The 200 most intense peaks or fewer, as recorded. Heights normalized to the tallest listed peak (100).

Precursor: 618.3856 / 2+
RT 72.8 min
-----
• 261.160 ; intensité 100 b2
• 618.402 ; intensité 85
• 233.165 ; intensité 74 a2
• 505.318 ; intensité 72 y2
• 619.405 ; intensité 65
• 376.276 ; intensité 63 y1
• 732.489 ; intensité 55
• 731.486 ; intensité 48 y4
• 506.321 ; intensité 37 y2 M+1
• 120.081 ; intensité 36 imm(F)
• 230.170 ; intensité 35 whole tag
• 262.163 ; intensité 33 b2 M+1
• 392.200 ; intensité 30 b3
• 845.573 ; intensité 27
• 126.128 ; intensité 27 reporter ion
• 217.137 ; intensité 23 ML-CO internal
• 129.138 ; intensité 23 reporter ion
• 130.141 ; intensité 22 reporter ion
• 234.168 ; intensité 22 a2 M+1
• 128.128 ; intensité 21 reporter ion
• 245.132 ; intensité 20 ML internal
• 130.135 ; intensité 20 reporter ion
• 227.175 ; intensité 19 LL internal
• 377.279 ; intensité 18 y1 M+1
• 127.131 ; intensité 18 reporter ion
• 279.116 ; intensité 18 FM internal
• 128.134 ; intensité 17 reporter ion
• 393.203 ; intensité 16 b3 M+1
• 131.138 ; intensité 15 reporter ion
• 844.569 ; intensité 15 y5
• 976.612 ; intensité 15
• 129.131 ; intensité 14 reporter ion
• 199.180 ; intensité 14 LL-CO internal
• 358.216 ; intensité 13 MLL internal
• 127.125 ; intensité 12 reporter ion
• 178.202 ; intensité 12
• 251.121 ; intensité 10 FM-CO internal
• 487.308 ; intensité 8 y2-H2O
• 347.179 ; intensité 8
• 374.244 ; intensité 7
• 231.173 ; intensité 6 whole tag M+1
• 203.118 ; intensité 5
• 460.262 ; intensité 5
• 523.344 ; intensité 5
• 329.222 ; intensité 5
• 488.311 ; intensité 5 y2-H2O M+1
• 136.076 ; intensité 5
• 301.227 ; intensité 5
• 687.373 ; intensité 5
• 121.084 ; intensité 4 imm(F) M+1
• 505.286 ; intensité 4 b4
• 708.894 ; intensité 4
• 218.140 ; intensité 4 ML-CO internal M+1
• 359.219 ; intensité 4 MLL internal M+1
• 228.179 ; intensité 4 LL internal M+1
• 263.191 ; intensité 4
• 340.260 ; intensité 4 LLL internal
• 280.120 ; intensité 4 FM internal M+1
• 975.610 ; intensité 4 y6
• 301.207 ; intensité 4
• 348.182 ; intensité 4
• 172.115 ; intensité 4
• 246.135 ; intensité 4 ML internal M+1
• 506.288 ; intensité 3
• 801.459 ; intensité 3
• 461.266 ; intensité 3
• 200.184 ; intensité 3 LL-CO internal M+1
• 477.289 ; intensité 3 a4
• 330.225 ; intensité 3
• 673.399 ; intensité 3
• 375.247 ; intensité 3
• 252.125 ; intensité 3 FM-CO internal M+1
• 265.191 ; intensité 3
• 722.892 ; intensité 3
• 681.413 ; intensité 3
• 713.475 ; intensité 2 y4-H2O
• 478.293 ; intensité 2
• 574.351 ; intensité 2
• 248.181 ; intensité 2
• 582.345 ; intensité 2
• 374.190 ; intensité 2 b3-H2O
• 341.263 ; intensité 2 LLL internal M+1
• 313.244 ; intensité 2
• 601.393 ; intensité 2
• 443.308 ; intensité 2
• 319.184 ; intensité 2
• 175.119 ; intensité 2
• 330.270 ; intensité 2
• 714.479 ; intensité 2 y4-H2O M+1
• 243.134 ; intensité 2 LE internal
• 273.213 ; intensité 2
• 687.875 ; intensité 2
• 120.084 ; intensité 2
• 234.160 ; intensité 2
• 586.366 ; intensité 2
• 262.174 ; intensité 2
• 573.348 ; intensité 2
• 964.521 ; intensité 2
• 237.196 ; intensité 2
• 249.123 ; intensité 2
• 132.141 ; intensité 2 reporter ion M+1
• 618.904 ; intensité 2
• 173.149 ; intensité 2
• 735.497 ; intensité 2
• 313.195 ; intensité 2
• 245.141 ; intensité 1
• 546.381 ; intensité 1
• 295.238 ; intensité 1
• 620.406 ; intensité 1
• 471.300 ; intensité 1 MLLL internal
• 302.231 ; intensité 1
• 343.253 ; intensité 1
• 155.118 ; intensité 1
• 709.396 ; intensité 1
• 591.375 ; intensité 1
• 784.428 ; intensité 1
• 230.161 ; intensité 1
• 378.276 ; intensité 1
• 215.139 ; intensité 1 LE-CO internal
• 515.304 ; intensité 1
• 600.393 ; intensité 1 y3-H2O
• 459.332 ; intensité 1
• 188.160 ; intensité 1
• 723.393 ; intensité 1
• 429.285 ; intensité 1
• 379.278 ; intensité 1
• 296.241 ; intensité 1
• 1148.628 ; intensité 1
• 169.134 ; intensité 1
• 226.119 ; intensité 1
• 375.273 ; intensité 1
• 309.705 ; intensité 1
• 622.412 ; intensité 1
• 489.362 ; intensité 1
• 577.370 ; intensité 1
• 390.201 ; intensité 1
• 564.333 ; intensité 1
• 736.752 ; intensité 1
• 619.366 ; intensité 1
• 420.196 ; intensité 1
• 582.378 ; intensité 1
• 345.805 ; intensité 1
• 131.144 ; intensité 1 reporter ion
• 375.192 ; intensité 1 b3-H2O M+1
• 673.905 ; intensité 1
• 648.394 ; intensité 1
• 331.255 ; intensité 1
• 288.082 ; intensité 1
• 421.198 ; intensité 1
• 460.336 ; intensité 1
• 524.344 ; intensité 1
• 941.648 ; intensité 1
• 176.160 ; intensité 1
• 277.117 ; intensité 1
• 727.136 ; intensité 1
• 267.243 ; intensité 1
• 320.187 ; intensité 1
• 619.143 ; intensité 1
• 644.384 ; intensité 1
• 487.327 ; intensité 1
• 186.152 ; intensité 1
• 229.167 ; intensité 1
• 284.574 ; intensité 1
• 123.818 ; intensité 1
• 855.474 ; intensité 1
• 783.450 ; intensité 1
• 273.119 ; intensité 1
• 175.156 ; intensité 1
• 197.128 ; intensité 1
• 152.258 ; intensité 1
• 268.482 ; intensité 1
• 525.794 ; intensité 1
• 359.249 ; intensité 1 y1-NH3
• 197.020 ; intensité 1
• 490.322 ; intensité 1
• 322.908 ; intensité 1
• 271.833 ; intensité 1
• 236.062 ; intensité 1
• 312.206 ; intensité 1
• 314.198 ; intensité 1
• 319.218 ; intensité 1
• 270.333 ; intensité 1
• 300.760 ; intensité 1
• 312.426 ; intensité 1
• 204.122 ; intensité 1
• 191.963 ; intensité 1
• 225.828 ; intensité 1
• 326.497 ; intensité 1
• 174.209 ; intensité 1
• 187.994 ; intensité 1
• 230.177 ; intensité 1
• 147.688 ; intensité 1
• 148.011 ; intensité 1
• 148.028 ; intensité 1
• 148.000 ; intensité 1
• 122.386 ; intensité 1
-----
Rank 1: LFMLLLEK[TMT6plex] 95%
Modified residues: a TMT 6/10/11-plex tag on K8 | Chemical formula: C57[13C]4H103N10[15N]O13S | Error: +0.4 ppm | Cleavages seen: 5 of 7 | Species: Mus musculus | Measured neutral mass: 1234.757 Da | Stretches of unproven order: L1-F2

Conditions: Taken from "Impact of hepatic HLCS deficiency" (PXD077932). organism=Mus musculus. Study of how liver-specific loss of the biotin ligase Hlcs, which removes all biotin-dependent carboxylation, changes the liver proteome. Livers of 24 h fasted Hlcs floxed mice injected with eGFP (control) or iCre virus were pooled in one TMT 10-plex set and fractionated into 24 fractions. Sample conditions: run type: fraction series; material: liver; genotype: Hlcs floxed; time: 24 h fasted; tmt mix: eGFP-injected control and iCre-injected Hlcs liver knockout; fraction: 24. Protein cleavage by trypsin. Instrument: Orbitrap Fusion Lumos; fragmentation: HCD.